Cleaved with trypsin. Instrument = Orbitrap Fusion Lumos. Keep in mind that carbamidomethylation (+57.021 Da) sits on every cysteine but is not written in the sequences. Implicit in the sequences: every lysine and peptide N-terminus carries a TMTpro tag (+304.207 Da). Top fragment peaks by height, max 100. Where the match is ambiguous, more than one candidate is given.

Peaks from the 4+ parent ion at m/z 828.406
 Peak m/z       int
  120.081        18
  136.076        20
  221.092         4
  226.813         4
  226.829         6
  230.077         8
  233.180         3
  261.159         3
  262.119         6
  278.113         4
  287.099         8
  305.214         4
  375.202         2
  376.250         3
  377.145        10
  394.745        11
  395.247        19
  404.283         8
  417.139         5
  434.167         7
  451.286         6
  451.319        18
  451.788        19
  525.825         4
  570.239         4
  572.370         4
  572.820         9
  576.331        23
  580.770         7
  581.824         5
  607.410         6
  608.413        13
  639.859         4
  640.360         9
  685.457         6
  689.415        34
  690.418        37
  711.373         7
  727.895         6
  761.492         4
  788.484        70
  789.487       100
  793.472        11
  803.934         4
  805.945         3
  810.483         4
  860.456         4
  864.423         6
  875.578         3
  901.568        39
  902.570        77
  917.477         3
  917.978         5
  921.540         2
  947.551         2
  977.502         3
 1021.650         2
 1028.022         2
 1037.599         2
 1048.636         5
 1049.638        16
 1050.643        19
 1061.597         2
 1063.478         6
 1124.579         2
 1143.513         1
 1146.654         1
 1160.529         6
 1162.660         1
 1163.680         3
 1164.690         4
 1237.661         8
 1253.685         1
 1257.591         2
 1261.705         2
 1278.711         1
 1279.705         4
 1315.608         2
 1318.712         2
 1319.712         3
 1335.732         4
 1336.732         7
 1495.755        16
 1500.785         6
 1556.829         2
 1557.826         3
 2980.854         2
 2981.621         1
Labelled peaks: y10 at 1063.478, y11 +P at 1160.529, y11++ at 580.770, y12 +P at 1257.591, b1 +A at 376.250, b6 at 921.540, b10++ at 711.373, b13++ +LAN at 860.456, b14++ +N at 917.477, b18++ at 1124.579, y11-NH3 at 1143.513, Imm-F at 120.081, Imm-Y at 136.076, tag ion at 305.214, b14++ isotope at 917.978
ID: AFDLGITHFDLANNYGPPPGSAEENFGR
Match confidence: 90%
Runners-up: nothing close
Modifications: only the fixed ones
Elemental formula: C143[13C]7H217N37[15N]2O46
Monoisotopic mass: 3309.6015 Da
Intensity explained: 11%
Precursor neutral mass: 3309.595 Da
Residues the ladder does not order: F2-I6, T7-D10, L11-N13, Y15-G16, P19-R28